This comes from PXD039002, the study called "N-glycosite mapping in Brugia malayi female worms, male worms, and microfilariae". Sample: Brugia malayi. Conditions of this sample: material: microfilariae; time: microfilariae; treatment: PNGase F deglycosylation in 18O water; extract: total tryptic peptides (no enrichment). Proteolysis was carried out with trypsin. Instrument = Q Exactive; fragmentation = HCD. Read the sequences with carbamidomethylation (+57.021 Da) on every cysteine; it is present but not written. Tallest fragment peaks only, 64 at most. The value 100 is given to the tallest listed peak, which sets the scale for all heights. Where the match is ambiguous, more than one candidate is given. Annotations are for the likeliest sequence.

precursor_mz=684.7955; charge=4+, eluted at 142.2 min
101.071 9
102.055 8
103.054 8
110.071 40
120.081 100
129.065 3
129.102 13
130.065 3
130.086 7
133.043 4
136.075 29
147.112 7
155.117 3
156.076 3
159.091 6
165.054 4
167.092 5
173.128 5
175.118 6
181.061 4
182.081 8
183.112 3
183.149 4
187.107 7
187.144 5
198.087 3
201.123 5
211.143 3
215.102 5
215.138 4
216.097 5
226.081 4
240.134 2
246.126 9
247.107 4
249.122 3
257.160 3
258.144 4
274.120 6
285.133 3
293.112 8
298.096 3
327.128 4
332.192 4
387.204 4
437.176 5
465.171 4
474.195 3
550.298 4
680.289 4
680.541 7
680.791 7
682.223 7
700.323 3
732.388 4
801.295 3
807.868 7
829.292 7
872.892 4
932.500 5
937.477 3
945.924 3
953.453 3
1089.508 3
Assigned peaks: y1 +K = 147.11, y3 +GQ = 332.19, y4^2 +F = 240.13, y5 +A = 550.30, y9 = 1089.51, y11^2 +YF = 700.32, y13^2 +SQ = 807.87, y15^2 +FE = 945.92, y1-18 = 129.10, y1-17 = 130.09, y2-18 = 257.16, y2-17 = 258.14, b2-18 = 226.08, b3-18 = 327.13, b4-17 = 465.17, b6-17 = 682.22, b7-17 = 829.29, a1 = 101.07, a2 = 216.10, precursor-18^4 = 680.29, precursor-17^4 = 680.54, internal-CL-28 = 246.13, internal-CL = 274.12, internal-FH = 285.13, internal-HC = 298.10, immonium E = 102.06, immonium H = 110.07, immonium F = 120.08, immonium C(cam) = 133.04, immonium Y = 136.08, precursor-17^4 isotope = 680.79
Putative peptide: QDTHCGFFESQYFHCLEAFGQK
Est. probability: 90%
Elemental formula: C122H166N32O37S2; Precursor error: -0.2 ppm; Explained intensity: 69%; Backbone bonds with an ion: 8 of 21; From protein: BMA-NDUF-5 (Bma-nduf-5, A0A0K0JPN4); Residues: 36-57; Order not fixed by the main ion series: Q1-F7, F8-E9, S10-Q11, Y12-F13, H14-E17, G20-Q21